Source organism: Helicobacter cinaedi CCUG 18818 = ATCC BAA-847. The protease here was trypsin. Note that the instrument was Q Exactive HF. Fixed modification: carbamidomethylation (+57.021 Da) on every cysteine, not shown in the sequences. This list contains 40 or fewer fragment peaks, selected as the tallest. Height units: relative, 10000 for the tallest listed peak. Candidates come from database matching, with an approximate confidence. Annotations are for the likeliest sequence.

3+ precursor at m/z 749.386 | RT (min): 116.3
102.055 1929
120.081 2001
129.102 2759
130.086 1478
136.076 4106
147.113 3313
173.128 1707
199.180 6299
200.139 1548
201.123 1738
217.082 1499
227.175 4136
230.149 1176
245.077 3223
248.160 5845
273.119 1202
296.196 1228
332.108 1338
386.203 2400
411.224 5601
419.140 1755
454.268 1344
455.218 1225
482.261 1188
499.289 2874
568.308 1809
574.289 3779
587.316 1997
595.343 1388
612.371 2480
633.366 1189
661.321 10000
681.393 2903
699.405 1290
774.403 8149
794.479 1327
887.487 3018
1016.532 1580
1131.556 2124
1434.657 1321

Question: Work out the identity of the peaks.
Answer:
y1: 147.113
y2: 248.160
y3: 411.224
y4: 574.289
y5: 661.321
y6: 774.403
y7: 887.487
y8: 1016.532
y9: 1131.556
y12: 1434.657
b2: 227.175
b5: 499.289
b6: 612.371
b7: 699.405
y1-H2O: 129.102
y1-NH3: 130.086
y2-H2O: 230.149
b5-NH3: 482.261
b6-NH3: 595.343
b7-H2O: 681.393
b8-H2O: 794.479
a2: 199.180
internal IS-CO: 173.128
internal IS: 201.123
internal SE: 217.082
internal ED: 245.077
internal ASN: 273.119
internal SED: 332.108
internal LASN: 386.203
internal SSED: 419.140
E immonium: 102.055
Y immonium: 136.076

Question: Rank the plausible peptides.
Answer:
* ILASNISISSEDELLSYYTK (confidence 99%)

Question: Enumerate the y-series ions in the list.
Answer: y1, y2, y3, y4, y5, y6, y7, y8, y9 and y12.

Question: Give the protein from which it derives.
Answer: SurA N-terminal domain protein (HCBAA847_0159, A0AAI8MLA8), residues 126 to 145.

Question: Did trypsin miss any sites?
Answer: No site was missed.

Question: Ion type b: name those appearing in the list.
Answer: b2, b5, b6 and b7.